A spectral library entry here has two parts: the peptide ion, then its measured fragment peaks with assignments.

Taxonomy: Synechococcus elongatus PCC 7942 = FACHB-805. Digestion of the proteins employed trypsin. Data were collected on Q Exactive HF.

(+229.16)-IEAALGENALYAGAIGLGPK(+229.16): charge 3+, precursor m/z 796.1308
120.08	15	?
136.08	65	immonium Y
158.09	8	internal NA-28
159.09	12	?
175.12	14	?
186.09	8	internal NA
187.07	17	internal GE
226.12	9	?
230.17	55	cleaved tag
244.09	15	internal EN
248.18	24	?
292.13	11	internal YAG
301.11	19	internal GEN
343.25	12	b1
376.28	35	y1
457.77	9	?
473.33	53	y2
506.32	12	?
514.29	9	?
514.79	12	?
530.35	63	y3
549.80	65	?
550.31	100	?
614.37	31	b4
643.43	13	y4
669.38	8	?
678.37	10	?
700.46	35	y5
727.46	35	b5
784.41	17	?
784.48	16	b6
837.49	48	?
913.52	15	b7
914.52	17	b7+i
1027.56	8	b8
1028.57	11	?
1098.60	16	b9
1099.60	24	?
1155.55	10	?
1212.69	13	?
Confidence: very high

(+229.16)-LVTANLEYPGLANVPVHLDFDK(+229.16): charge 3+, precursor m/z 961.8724
110.07	47	immonium H
136.08	54	immonium Y
155.08	29	internal PG
175.12	18	?
186.09	13	internal AN
223.16	12	internal HL-28
230.17	77	cleaved tag
240.17	15	?
248.18	15	?
251.15	16	internal HL
268.17	28	internal PGL
315.26	12	a1
318.14	10	internal YPG
334.19	18	internal PVH
339.20	21	internal PGLA
343.25	32	b1
376.28	75	y1
421.27	10	?
436.22	13	?
442.32	27	b2
453.25	21	internal PGLAN
491.30	14	y2
502.27	24	y6^2
543.37	21	b3
552.31	17	internal PGLANV
600.33	11	y8^2
614.41	22	b4
638.37	40	y3
728.45	61	b5
753.40	48	y4
841.53	33	b6
866.48	36	y5
942.50	11	?
970.58	100	b7
1003.54	24	y6
1105.65	11	a8
1109.55	13	?
1133.64	60	b8
1180.58	11	?
1199.66	52	y8
Confidence: very high

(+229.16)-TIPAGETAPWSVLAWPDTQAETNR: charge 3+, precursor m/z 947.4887
110.07	8	?
120.08	13	?
136.08	14	?
159.09	23	immonium W
175.12	29	y1
213.09	9	internal PD
224.10	7	?
226.12	12	internal PAG
230.17	47	cleaved tag
236.10	8	?
248.18	26	?
256.14	22	internal PW-28
270.11	9	?
273.18	17	?
284.14	25	internal PW
331.22	12	b1
353.16	51	internal PWS-18
371.17	17	internal PWS
376.28	26	?
377.24	7	?
390.21	10	y3
441.25	20	?
444.30	39	b2
450.26	9	?
452.23	14	?
476.77	21	?
612.39	13	b4
669.41	8	b5
798.46	17	b6
819.40	33	y7
881.49	8	b7-18
899.50	23	b7
934.42	8	y8
942.55	9	?
952.53	12	b8-18
970.54	100	b8
1031.48	70	y9
1217.56	23	y10
1288.59	18	y11
1401.68	9	y12
Confidence: very high

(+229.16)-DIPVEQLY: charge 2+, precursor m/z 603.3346
136.08	13	immonium Y
147.08	4	?
165.05	7	?
169.13	5	internal PV-28
175.12	1	?
182.08	15	y1
196.14	3	?
197.13	9	internal PV
211.29	1	?
212.10	2	?
214.16	4	?
215.65	1	?
223.07	2	?
224.14	2	?
230.17	5	cleaved tag
240.10	18	internal EQ-18
241.08	1	?
248.18	2	?
258.11	6	internal EQ
273.21	3	?
278.17	20	?
295.17	6	y2
308.16	2	internal PVE-18
326.17	7	internal PVE
343.20	1	?
345.20	44	b1
405.21	1	y3-18
430.29	19	a2
454.23	3	internal PVEQ
457.28	2	?
458.28	100	b2
511.35	4	?
555.33	19	b3
626.41	16	a4
654.40	57	b4
755.45	8	a5
783.45	36	b5
800.47	6	?
883.51	4	a6
911.50	14	b6
Confidence: very high

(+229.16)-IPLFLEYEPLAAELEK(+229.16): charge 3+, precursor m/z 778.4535
120.08	44	immonium F
136.08	57	immonium Y
167.08	27	?
175.12	30	?
183.15	28	?
211.14	28	?
213.16	22	?
220.10	17	?
230.17	69	cleaved tag
241.15	26	?
248.09	25	?
280.17	20	?
282.18	19	internal PLA
298.18	20	?
324.19	37	?
342.20	39	?
343.25	29	b1
376.28	100	y1
414.29	18	?
437.28	29	?
455.29	22	?
475.34	36	?
505.32	27	y2
561.36	32	?
588.43	19	?
618.40	21	y3
632.40	45	?
700.46	33	b4
717.47	18	?
761.44	41	?
788.51	20	?
813.54	16	b5
818.48	17	y5
859.54	18	?
889.50	63	?
942.59	37	b6
963.46	67	?
988.59	18	?
1034.50	24	?
1195.61	16	?
Confidence: very high